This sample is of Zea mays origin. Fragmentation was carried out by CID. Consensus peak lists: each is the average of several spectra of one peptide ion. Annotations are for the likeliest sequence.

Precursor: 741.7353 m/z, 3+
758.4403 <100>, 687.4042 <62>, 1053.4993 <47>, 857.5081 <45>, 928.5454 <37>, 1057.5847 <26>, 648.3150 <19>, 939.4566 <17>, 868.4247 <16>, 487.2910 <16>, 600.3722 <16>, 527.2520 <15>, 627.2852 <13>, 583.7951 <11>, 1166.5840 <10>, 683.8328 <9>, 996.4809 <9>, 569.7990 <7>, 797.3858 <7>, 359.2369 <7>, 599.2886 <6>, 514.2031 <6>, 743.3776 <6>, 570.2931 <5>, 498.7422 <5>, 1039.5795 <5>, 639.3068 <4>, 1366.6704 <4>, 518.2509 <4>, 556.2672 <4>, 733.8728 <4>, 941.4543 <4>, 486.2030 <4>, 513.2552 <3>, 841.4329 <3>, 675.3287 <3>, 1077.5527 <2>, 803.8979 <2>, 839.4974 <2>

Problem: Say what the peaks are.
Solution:
ion	m/z
y3	359.24
a5	486.20
y4	487.29
b11^2+	498.74
b5	514.20
b12-H2O^2+	518.25
b12^2+	527.25
b13^2+	583.80
a6	599.29
y5	600.37
b6	627.29
b14-H2O^2+	639.31
b14^2+	648.32
b15^2+	683.83
y6	687.40
y7	758.44
b8	797.39
y8-H2O	839.50
y8	857.51
b9	868.42
y9	928.55
b10	939.46
b11	996.48
y10-H2O	1039.58
b12	1053.50
y10	1057.58
b13	1166.58
b15	1366.67

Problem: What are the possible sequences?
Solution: SMTGHLIGAAGGIEAVASIQAIR
Match probability: 0.99